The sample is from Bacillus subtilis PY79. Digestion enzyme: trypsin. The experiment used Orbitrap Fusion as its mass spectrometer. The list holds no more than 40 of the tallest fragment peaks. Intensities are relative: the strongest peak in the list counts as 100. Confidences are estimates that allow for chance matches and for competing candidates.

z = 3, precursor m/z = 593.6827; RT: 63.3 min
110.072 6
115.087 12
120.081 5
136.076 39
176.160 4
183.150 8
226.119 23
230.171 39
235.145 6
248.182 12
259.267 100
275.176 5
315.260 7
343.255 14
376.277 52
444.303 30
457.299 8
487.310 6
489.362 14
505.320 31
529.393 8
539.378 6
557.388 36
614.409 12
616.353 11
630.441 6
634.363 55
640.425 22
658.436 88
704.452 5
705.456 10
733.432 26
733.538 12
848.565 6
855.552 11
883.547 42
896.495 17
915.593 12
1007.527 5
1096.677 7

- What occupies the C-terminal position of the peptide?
  Lysine, i.e. K.

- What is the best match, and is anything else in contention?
  (tmt)-ITITPQYVEEK(tmt) [high]

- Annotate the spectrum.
  * 376.277 = y1
* 505.320 = y2
* 634.363 = y3
* 733.432 = y4
* 896.495 = y5
* 343.255 = b1
* 444.303 = b2
* 557.388 = b3
* 658.436 = b4
* 883.547 = b6
* 487.310 = y2-H2O
* 616.353 = y3-H2O
* 1007.527 = y6-NH3
* 539.378 = b3-H2O
* 640.425 = b4-H2O
* 315.260 = a1
* 529.393 = a3
* 630.441 = a4
* 855.552 = a6
* 226.119 = internal PQ
* 136.076 = imm(Y)
* 230.171 = cleaved tag

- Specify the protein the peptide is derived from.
  ATP-dependent protease ATPase subunit ClpY (clpY, P39778), residues 442 to 452.

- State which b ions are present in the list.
  b1, b2, b3, b4 and b6.

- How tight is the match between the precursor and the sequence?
  The m/z calculates to 593.6817, so the error is +1.8 ppm.

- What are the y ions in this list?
  y1, y2, y3, y4 and y5.